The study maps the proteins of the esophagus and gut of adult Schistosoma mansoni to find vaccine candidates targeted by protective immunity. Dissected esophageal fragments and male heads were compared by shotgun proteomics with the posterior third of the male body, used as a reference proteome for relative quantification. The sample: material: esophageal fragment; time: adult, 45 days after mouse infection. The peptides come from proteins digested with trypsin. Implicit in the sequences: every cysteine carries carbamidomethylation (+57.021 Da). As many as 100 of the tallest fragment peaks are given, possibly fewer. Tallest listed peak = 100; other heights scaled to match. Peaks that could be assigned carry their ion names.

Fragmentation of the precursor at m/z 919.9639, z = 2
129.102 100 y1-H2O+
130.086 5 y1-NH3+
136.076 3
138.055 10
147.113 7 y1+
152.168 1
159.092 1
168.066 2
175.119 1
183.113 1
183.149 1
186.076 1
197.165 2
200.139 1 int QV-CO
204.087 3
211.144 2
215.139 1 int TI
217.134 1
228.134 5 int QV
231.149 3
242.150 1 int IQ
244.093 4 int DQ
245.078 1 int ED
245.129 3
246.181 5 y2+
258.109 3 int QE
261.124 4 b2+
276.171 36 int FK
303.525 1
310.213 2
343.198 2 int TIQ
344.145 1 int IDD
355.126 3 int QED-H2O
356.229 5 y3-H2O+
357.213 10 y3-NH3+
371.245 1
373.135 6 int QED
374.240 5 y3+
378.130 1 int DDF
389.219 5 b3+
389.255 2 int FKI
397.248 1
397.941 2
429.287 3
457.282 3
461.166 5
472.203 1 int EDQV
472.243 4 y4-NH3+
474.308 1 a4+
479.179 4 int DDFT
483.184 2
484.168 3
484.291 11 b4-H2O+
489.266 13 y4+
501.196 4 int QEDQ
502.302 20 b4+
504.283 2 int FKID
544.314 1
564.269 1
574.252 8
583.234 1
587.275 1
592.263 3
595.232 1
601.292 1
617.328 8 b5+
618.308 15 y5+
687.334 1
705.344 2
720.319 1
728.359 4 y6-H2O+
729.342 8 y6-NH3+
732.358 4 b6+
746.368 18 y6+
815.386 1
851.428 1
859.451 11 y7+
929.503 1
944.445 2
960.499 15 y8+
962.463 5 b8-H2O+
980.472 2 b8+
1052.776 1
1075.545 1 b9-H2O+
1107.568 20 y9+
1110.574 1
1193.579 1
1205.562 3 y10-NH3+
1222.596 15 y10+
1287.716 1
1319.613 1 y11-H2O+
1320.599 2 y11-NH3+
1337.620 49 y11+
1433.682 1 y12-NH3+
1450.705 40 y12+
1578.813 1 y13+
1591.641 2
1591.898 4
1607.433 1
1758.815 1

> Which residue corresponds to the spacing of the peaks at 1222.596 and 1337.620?
The distance between the peaks is 115.024, which fits the residue mass of aspartate (D), 115.027.

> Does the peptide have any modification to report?
The answer is yes: acetylation on the N-terminus.

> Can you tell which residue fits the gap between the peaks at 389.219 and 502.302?
Gap 113.083: leucine or isoleucine (L/I), residue mass 113.084.

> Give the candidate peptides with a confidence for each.
[+42.0106]-AFKIDDFTIQEDQVK, almost certain

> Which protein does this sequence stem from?
20 kDa calcium-binding protein (SM20, P15845), residues 2 to 16 (shared; other genes: 2).

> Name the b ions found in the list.
b2, b3, b4, b5, b6 and b8.